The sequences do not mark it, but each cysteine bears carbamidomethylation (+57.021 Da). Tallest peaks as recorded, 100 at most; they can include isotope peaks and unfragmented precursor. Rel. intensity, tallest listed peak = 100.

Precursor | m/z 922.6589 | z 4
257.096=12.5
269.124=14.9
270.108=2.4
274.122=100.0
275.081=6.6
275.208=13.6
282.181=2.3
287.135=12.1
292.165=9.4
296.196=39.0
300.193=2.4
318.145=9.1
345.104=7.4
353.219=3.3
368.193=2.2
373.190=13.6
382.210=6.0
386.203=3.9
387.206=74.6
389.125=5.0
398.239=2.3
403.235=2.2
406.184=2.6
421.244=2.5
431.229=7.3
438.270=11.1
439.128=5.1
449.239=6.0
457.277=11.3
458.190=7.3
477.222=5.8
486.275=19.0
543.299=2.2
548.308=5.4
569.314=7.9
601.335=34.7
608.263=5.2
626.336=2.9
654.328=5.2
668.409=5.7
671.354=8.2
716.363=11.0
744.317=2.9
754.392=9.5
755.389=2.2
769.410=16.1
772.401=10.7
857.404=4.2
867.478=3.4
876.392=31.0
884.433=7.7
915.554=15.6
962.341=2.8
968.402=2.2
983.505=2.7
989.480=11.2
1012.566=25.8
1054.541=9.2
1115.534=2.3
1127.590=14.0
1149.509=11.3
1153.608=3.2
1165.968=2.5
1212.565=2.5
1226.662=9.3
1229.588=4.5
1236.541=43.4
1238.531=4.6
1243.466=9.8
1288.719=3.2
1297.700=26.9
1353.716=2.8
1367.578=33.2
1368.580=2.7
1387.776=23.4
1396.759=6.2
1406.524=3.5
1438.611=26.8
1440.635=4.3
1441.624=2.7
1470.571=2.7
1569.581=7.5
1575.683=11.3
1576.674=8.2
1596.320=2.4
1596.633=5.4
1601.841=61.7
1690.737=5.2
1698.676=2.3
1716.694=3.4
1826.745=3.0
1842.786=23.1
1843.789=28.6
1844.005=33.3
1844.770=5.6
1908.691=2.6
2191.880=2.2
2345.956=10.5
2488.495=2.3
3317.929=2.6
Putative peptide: LCLVGQTIDDNLNNCNPGNHAMSCICDYYKK (99%)
Modified residues: only the fixed ones
Elemental formula: C152H239N45O52S5
Calculated mass: 3686.6044 Da
Precursor error: +0.6 ppm
Explained intensity: 56%
Bonds covered: 21 of 30
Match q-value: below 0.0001
Source protein: Putative profilin splice variant 4 (PFN1, G4VTE3)
Protein positions: 95-125
Residues the ladder does not order: L1-C2, I8-D10, N13-N16, P17-N19
Peaks accounted for: {"274.122": "b2", "387.206": "b3", "1236.541": "y9", "601.335": "y4", "1367.578": "y10", "876.392": "y6", "1843.789": "y15", "1438.611": "y11", "486.275": "b4", "269.124": "int NPG", "373.190": "int CLV", "275.208": "y2", "287.135": "int GQT", "1149.509": "y8", "1575.683": "y12", "989.480": "y7", "438.270": "y3", "716.363": "y5", "772.401": "b7", "2345.956": "y19", "754.392": "b7-H2O", "292.165": "int YK", "1576.674": "y12 13C", "671.354": "b6", "345.104": "int DDN", "458.190": "int IDDN", "275.081": "int NC", "477.222": "int PGNHA", "608.263": "int PGNHAM", "654.328": "b6-NH3", "439.128": "int CDY", "389.125": "int NNC", "1229.588": "b11", "386.203": "int VGQT", "867.478": "b8-H2O", "1368.580": "y10 13C", "406.184": "int PGNH", "1212.565": "b11-NH3", "421.244": "y3-NH3", "1115.534": "b10", "398.239": "int LVGQ", "543.299": "b5"}

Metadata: This one is from Schistosoma mansoni. The sample: material: esophageal fragment; time: adult, 45 days after mouse infection. Digestion enzyme: trypsin.